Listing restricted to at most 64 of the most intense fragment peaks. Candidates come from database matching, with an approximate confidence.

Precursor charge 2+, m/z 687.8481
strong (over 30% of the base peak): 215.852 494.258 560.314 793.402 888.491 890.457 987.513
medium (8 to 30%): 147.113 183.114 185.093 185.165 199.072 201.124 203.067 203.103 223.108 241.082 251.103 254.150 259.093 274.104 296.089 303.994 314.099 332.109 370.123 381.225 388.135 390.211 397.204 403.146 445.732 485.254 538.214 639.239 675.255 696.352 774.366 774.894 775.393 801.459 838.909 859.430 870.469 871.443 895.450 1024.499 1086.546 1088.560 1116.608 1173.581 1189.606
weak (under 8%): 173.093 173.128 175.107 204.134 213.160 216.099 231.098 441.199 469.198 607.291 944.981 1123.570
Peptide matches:
1) EEEVSLQGINTR, probability 99%
PTMs: none | Elemental formula: C56H95N17O23 | Calculated mass: 1373.6787 Da | Mass error: +2.2 ppm | Protein match: Actin-binding protein WASF2 (WASF2, A2VDK6) | Organism: Bos taurus | Precursor neutral mass: 1373.682 Da
Peak assignments:
390.211	y3
560.314	y5
801.459	y7
888.491	y8
1116.608	y10
259.093	b2
388.135	b3
241.082	b2-H2O
370.123	b3-H2O
469.198	b4-H2O
231.098	a2

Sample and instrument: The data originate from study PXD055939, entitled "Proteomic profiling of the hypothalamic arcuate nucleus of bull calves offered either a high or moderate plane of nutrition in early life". Sample source (organism): Bos taurus. Sample conditions: material: hypothalamic arcuate nucleus. The enzyme used for digestion was trypsin. The instrument in this experiment was Q Exactive HF; ions were fragmented by HCD.